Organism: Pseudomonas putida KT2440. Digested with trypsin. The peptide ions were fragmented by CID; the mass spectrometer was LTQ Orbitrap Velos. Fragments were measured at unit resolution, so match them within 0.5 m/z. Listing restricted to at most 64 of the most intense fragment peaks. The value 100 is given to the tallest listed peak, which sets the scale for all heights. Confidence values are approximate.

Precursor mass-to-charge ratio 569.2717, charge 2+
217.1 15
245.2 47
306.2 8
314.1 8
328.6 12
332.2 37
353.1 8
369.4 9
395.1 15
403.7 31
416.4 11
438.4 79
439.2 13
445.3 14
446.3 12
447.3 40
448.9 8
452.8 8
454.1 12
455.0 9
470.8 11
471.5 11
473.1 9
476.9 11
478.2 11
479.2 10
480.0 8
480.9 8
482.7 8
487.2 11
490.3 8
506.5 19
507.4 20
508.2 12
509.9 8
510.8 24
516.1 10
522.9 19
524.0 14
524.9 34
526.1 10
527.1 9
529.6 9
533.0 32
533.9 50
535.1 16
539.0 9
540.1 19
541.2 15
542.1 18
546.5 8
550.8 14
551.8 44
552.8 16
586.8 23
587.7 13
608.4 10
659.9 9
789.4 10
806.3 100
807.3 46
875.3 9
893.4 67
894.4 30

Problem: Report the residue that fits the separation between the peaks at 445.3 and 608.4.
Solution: They sit 163.1 apart, and that matches tyrosine (Y) (residue mass 163.1).

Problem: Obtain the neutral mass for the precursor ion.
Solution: 1136.529 Da, from (m/z − 1.00728) × 2.

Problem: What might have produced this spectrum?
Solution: DESPTYINAK
ID confidence: 0.98

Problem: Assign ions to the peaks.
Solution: 217.1 -> a2, 245.2 -> b2, 314.1 -> b3-H2O, 332.2 -> y3 or b3, 403.7 -> y7 2+, 445.3 -> y4, 447.3 -> y8 2+, 608.4 -> y5, 806.3 -> y7 or b7, 893.4 -> y8, 894.4 -> y8 13C